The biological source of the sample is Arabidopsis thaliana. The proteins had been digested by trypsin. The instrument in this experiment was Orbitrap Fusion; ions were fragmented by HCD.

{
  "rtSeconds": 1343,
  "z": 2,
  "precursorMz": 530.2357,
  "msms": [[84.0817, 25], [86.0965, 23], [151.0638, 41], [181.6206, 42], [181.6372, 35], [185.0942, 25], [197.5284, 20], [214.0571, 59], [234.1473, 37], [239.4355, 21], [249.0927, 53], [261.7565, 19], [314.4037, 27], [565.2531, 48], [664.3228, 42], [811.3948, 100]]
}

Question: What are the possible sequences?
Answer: TM(ox)FVSEDSK [confident, 99%]

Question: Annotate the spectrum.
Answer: y2 at 234.1473 | y5 at 565.2531 | y6 at 664.3228 | y7 at 811.3948 | b2 at 249.0927 | b2-CH4SO at 185.0942 | K-NH3 immonium at 84.0817

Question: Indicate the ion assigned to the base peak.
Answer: You are looking at y7 at m/z 811.3948, which corresponds to the last 7 residues (FVSEDSK), charge 1+.

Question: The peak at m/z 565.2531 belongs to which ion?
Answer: The identity of the m/z 565.2531 peak is y5: the last 5 residues (SEDSK), charge 1+.

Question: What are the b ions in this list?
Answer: b2.

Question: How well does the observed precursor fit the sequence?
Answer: The calculated m/z comes out at 530.2368, for an error of -2.1 ppm.